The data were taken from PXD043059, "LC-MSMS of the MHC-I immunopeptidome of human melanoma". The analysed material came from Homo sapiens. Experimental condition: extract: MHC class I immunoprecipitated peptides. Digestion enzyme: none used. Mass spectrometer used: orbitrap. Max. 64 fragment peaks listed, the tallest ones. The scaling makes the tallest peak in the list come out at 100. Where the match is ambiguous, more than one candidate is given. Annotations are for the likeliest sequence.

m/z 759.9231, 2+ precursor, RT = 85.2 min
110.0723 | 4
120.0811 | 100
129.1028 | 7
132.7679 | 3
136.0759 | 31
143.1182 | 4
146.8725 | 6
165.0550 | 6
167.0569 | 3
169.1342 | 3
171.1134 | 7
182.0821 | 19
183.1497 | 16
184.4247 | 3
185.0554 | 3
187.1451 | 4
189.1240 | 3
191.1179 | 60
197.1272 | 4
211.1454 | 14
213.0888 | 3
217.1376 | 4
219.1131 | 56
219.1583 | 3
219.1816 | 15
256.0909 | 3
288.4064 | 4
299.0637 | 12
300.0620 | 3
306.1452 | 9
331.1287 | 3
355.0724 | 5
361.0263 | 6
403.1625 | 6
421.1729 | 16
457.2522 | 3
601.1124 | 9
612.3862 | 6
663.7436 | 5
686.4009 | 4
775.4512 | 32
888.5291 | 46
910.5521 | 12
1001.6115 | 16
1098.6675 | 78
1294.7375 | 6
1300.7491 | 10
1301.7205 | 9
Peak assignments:
y2: 189.1240
y6: 612.3862
y7: 775.4512
y8: 888.5291
y9: 1001.6115
y10: 1098.6675
b2: 219.1131
b3: 306.1452
b4: 421.1729
y2-H2O: 171.1134
b4-H2O: 403.1625
a2: 191.1179
int PV-CO: 169.1342
int PI-CO: 183.1497
int PV: 197.1272
int PI: 211.1454
int DP: 213.0888
imm F: 120.0811
imm Y: 136.0759
Top hit: FASDPILYRPVAVA
Confidence: 99%
Modifications: none | Molecular formula: C72H111N17O19 | Calculated mass: 1517.8242 Da | Precursor error: +4.9 ppm | Matched intensity: 74% | Species: Homo sapiens